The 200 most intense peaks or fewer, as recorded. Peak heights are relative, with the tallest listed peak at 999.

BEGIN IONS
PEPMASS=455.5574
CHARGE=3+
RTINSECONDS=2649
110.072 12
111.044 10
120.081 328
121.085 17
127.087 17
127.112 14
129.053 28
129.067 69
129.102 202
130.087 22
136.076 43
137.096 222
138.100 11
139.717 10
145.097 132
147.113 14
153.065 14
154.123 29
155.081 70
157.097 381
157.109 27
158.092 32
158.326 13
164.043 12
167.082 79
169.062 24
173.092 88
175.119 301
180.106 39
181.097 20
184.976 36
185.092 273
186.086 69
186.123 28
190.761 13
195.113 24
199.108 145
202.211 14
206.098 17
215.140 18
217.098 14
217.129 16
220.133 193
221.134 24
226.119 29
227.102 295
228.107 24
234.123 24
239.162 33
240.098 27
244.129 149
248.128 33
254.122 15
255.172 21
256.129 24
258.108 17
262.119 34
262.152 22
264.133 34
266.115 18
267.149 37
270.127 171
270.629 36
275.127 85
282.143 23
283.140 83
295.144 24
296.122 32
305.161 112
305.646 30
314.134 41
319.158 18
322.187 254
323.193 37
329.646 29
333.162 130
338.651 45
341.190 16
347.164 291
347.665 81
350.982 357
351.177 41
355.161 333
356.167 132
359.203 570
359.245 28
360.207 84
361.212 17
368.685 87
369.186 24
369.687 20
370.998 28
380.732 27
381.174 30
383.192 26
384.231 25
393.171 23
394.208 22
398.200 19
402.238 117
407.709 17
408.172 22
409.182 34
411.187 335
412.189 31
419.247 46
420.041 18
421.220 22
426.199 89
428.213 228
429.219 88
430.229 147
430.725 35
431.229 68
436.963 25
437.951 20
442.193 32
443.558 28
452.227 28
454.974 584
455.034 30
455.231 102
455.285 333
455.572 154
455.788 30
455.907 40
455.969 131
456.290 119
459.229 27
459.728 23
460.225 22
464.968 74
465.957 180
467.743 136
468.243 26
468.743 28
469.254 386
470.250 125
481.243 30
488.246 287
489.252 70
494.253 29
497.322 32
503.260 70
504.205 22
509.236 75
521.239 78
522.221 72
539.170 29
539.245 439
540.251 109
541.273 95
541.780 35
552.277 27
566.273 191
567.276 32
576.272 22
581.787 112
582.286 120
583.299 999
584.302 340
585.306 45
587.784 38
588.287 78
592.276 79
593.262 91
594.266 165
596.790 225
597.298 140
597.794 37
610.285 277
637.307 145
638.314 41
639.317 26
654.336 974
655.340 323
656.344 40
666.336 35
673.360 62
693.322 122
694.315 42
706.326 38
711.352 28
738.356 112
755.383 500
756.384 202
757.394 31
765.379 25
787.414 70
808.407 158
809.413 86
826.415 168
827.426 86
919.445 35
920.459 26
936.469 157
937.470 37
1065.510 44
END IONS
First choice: PSPEQATANFFR
P(correct): 99%
Chemical formula: C61H89N17O19
Matched intensity: 55%
Cleavages seen: 10 of 11
Protein's organism: Homo sapiens
Residues whose order the peaks leave open: P1-S2
Annotation:
175.119	y1
322.187	y2
469.254	y3
583.299	y4
654.336	y5
755.383	y6
826.415	y7
185.092	b2
282.143	b3
411.187	b4
539.245	b5
610.285	b6
157.109	y1-H2O
158.092	y1-NH3
305.161	y2-NH3
452.227	y3-NH3
566.273	y4-NH3
637.307	y5-NH3
319.158	y5-NH3²⁺
738.356	y6-NH3
808.407	y7-H2O
936.469	y8-H2O
1065.510	y9-H2O
581.787	y10-H2O²⁺
167.082	b2-H2O
264.133	b3-H2O
521.239	b5-H2O
522.221	b5-NH3
592.276	b6-H2O
693.322	b7-H2O
157.097	a2
383.192	a4
582.286	a6
145.097	AT-CO internal
155.081	AT-H2O internal
173.092	AT internal
186.086	AN internal
199.108	PE-CO internal
226.119	ATA-H2O internal
227.102	PE internal
234.123	NF-CO internal
240.098	EQ-H2O internal
244.129	ATA internal
258.108	EQ internal
262.119	NF internal
267.149	FF-CO internal
295.144	FF internal
296.122	SPE-H2O internal
314.134	SPE internal
355.161	PEQ internal
426.199	PEQA internal
442.193	SPEQ internal
120.081	imm(F)
121.085	imm(F)+i
228.107	PE internal+i
323.193	y2+i
356.167	PEQ internal+i
412.189	b4+i
540.251	b5+i
567.276	y4-NH3+i
584.302	y4+i
585.306	y4+2i
638.314	y5-NH3+i
639.317	y5-NH3+2i
655.340	y5+i
656.344	y5+2i
756.384	y6+i
809.413	y7-H2O+i
827.426	y7+i
937.470	y8-H2O+i

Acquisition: Species: Homo sapiens. Protein digestion was performed with trypsin. The fragments were produced by HCD.